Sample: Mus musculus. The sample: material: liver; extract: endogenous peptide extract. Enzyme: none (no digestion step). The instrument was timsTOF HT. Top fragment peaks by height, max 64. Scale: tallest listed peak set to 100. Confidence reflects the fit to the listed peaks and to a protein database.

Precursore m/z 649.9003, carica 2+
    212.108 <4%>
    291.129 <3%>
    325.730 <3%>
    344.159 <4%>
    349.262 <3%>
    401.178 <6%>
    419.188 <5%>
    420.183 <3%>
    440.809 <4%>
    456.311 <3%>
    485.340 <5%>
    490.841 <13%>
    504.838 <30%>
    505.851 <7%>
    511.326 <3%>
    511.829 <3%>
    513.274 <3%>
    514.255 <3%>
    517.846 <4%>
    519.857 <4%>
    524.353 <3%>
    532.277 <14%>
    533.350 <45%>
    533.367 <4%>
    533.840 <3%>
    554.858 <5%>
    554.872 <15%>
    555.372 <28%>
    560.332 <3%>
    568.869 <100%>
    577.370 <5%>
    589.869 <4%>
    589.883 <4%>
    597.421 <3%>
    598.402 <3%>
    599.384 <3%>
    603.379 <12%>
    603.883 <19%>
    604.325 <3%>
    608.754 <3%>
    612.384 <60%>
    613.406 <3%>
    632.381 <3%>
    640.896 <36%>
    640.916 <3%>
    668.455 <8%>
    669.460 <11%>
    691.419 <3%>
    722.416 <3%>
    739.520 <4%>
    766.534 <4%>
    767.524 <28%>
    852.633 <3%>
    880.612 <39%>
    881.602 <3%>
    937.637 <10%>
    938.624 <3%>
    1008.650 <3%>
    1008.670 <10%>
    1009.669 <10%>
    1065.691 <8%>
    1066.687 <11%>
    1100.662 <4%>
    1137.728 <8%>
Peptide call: AKKRIAVIGAGASG [secure, 99%]
Bonds covered: 9 of 13; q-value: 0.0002; Protein: Flavin-containing monooxygenase 5 (Fmo5, P97872); Residues: 2-15; Protein's organism: Mus musculus; Precursor neutral mass: 1297.786 Da; Order not shown by the fragments: A1-I5
Identified fragments: {"b(12)^2+": 568.869, "b(13)^2+": 612.384, "b(11)^2+": 533.350, "b(8)": 880.612, "precursor-H2O^2+": 640.896, "b(10)^2+": 504.838, "b(7)": 767.524, "y(7)": 532.277, "b(13)-H2O^2+": 603.379, "b(10) 13C": 1009.669, "b(10)": 1008.670, "b(9)": 937.637, "b(11)": 1065.691, "b(6)": 668.455, "y(6)-H2O": 401.178, "y(6)": 419.188, "b(8)^2+": 440.809, "y(5)-H2O": 344.159, "y(4)": 291.129, "b(5)": 597.421}